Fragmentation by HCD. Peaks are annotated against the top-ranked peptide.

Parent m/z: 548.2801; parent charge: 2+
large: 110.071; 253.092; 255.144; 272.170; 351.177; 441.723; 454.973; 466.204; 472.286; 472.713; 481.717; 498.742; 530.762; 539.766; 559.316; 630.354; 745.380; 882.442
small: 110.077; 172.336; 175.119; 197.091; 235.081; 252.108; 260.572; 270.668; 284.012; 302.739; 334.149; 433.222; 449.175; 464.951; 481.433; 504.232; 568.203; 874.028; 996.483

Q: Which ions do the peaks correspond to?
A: y1 +R 175.119 | y2 +P 272.170 | y4 +SI 472.286 | y5 +S 559.316 | y6 +A 630.354 | y7 +D 745.380 | y8 +H 882.442 | y8++ 441.723 | y9 +N 996.483 | y9++ 498.742 | b3 +VNH 351.177 | b4 +D 466.204 | y2-NH3 255.144 | b2-NH3 197.091 | b3-NH3 334.149 | b4-NH3 449.175 | precursor-NH3++ 539.766 | NH internal 252.108 | HD internal 253.092 | H immonium 110.071

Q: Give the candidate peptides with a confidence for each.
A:
#1 VNHDASSIPR (prob. 0.99)

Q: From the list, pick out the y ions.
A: y1, y2, y4, y5, y6, y7, y8 and y9.

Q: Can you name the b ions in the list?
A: b3 and b4.

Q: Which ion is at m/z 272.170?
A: The ion at m/z 272.170 is y2, corresponding to the last 2 residues (PR), charge 1+.

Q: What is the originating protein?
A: RNA cytosine C(5)-methyltransferase NSUN2 (NSUN2, Q08J23), residues 239 to 248.